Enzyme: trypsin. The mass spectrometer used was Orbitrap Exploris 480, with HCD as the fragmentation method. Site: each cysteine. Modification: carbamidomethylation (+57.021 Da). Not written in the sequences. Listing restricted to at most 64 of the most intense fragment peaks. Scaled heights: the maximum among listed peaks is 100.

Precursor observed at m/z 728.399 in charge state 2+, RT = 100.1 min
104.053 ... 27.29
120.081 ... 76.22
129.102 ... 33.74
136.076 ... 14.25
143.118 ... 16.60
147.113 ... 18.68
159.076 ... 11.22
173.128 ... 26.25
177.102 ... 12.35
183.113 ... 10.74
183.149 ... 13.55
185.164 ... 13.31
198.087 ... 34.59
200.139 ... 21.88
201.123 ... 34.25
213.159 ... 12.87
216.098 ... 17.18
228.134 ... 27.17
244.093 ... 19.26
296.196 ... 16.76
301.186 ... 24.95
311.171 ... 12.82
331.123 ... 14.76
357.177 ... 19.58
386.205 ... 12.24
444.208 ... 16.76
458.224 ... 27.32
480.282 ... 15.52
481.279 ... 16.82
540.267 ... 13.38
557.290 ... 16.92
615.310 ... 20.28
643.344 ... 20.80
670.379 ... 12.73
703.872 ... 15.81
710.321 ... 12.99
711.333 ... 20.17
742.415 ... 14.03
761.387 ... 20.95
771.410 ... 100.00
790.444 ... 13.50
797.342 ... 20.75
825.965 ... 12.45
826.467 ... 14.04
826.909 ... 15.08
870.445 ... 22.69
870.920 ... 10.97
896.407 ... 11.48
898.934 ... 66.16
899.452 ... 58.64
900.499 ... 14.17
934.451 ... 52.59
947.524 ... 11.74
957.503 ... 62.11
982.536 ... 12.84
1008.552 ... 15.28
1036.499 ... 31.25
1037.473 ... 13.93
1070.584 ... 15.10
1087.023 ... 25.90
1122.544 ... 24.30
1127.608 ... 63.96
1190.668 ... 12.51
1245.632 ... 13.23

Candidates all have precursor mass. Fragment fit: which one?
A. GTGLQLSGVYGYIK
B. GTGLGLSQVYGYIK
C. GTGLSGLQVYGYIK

It's B: GTGLGLSQVYGYIK.

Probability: 99%
Identified fragments: 147.113 y1 +K; 480.282 y4 +GYI; 643.344 y5 +Y; 742.415 y6 +V; 957.503 y8 +SQ; 1070.584 y9 +L; 1127.608 y10 +G; 159.076 b2 +GT; 216.098 b3 +G; 386.205 b5 +LG; 129.102 y1-H2O; 198.087 b3-H2O; 311.171 b4-H2O; 481.279 b6-H2O; 228.134 int(GLG); 136.076 Y immonium
Probably mixed in: ISLENIATGFAGSMDTDYKKPGQLSNR (4+), giving 201.123 b2; 557.290 b5; 670.379 b6; 771.410 y7; 1190.668 y10